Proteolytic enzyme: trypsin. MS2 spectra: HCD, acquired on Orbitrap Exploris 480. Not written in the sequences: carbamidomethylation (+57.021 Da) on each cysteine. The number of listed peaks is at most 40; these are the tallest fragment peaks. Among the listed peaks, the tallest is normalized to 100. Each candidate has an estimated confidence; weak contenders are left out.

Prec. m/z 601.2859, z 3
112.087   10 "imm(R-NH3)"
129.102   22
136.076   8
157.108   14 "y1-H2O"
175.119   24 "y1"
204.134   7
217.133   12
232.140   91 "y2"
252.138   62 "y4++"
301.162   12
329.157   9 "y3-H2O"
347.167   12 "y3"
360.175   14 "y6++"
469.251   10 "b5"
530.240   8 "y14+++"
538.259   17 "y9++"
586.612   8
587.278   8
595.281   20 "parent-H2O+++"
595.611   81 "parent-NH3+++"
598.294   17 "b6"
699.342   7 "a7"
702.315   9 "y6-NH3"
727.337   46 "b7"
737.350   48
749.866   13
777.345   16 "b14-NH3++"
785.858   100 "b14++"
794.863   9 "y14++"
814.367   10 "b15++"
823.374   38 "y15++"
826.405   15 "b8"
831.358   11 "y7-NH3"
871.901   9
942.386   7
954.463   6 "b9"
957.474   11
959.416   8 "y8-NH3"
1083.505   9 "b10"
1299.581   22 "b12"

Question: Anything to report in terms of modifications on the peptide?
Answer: Yes. Mods: deamidation on N14.

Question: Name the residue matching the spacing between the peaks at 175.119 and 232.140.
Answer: The residue mass of glycine (G) is 57.021, which matches the gap of 57.021.

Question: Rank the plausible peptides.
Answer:
  RGPSAEEVQETDRN[+0.9840]GR - firm, 99%